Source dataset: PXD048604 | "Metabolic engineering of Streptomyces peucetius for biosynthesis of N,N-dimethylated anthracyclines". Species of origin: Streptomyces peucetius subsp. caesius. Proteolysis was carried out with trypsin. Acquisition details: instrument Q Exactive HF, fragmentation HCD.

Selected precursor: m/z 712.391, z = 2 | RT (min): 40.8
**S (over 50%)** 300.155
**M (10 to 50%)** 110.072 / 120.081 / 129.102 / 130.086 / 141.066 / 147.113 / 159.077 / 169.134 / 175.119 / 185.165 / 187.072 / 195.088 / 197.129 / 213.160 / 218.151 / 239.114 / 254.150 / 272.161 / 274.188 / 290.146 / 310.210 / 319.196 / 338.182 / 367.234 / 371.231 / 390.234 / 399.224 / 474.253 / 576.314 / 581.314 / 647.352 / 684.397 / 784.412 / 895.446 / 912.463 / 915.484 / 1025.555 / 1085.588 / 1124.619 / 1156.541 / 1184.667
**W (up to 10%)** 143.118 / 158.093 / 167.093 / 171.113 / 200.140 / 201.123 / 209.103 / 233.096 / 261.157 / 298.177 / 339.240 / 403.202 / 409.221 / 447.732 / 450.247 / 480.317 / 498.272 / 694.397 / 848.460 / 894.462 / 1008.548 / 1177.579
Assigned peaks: y1 147.11 | y2 218.15 | y3 319.20 | y4 390.23 | y5 576.31 | y6 647.35 | y7 784.41 | y8 912.46 | y9 1025.56 | y10 1124.62 | b2 187.07 | b3 300.16 | b4 399.22 | b8 848.46 | y1-H2O 129.10 | y1-NH3 130.09 | y2-H2O 200.14 | y2-NH3 201.12 | y8-H2O 894.46 | y8-NH3 895.45 | y8-H2O++ 447.73 | a2 159.08 | a3 272.16 | a4 371.23 | internal LV-CO 185.17 | internal HA 209.10 | internal LV 213.16 | internal IQHA 450.25 | H immonium 110.07
Likeliest peptide: ADLVIQHAWATAK
How sure: 99%
Modified residues: none
Monoisotopic mass: 1422.7619 Da
Neutral mass: 1422.767 Da